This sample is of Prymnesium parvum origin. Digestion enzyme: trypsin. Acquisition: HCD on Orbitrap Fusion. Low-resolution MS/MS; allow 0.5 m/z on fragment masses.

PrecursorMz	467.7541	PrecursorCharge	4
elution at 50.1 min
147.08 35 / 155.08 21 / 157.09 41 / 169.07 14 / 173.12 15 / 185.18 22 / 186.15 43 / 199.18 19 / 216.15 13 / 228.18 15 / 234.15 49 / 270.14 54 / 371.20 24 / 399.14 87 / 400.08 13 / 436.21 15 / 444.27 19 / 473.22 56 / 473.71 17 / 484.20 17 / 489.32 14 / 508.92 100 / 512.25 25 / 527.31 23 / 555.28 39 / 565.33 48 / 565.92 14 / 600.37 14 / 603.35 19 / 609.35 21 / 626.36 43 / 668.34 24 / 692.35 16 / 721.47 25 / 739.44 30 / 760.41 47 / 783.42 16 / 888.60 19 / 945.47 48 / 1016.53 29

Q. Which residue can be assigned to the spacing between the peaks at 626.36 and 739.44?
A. Observed difference: 113.08. Matching residue: leucine or isoleucine (L/I). Residue mass: 113.08.

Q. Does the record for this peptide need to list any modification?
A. Yes, it carries carbamidomethylation on C12.

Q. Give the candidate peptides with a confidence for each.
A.
  VKPGDEILAGQC(+57.02)RPLSK - 99%

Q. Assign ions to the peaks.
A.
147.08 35 [y1] / 155.08 21 [?] / 157.09 41 [?] / 169.07 14 [?] / 173.12 15 [?] / 185.18 22 [?] / 186.15 43 [?] / 199.18 19 [?] / 216.15 13 [y2-H2O] / 228.18 15 [b2] / 234.15 49 [y2] / 270.14 54 [?] / 371.20 24 [?] / 399.14 87 [?] / 400.08 13 [?] / 436.21 15 [?] / 444.27 19 [y4] / 473.22 56 [y8++] / 473.71 17 [?] / 484.20 17 [?] / 489.32 14 [?] / 508.92 100 [y9++] / 512.25 25 [?] / 527.31 23 [?] / 555.28 39 [b11++] / 565.33 48 [y10++] / 565.92 14 [?] / 600.37 14 [y5] / 603.35 19 [?] / 609.35 21 [b6-NH3] / 626.36 43 [b6] / 668.34 24 [?] / 692.35 16 [?] / 721.47 25 [b7-H2O] / 739.44 30 [b7] / 760.41 47 [y6] / 783.42 16 [?] / 888.60 19 [y7] / 945.47 48 [y8] / 1016.53 29 [y9]

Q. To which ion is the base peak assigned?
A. What appears at m/z 508.92 is y9++, namely the last 9 residues (AGQCRPLSK), charge 2+.

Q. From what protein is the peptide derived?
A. Small ribosomal subunit protein uS17 (AB1Y20_013317, A0AB34IKV7), residues 125 to 141.